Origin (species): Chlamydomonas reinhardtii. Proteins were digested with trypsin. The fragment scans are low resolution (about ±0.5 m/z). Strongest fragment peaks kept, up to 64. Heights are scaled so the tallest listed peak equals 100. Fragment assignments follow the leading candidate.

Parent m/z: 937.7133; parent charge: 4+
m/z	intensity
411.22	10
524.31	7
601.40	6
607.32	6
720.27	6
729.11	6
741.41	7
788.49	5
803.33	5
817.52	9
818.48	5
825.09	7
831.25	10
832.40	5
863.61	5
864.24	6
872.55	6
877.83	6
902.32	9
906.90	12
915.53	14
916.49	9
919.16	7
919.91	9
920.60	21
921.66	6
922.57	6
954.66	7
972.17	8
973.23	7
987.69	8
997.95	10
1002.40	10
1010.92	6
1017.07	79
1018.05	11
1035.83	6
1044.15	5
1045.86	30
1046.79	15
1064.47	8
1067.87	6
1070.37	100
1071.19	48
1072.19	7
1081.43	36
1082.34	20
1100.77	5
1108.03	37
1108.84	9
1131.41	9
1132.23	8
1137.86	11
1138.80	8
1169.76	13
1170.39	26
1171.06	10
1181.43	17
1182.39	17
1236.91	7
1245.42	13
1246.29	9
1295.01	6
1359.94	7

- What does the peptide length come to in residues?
  A total of 36 residues.

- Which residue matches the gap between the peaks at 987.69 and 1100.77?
  gap=113.08; residue=leucine or isoleucine (L/I); residue mass=113.08

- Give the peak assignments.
  411.22: b4-NH3 | 524.31: b5-NH3 | 601.40: y6 | 607.32: y12++ | 741.41: b7-NH3 | 817.52: y8 | 818.48: y8 M+1 | 987.69: y10 | 1002.40: y19++ | 1045.86: y20++ | 1081.43: y21++ | 1100.77: y11 | 1108.03: y32+++ | 1131.41: b22++ or y33+++ | 1137.86: y22++ | 1169.76: y34+++ | 1181.43: y23++ | 1245.42: y24++ | 1295.01: y25++

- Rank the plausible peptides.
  {"QLDALC(cam)GMAAEVQSLASC(cam)VQAGHHLLAVTDALGNAR": "99%"}

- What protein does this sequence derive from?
  Uncharacterized protein (CHLRE_12g548350v5, A0A2K3D6E0), residues 19 to 54.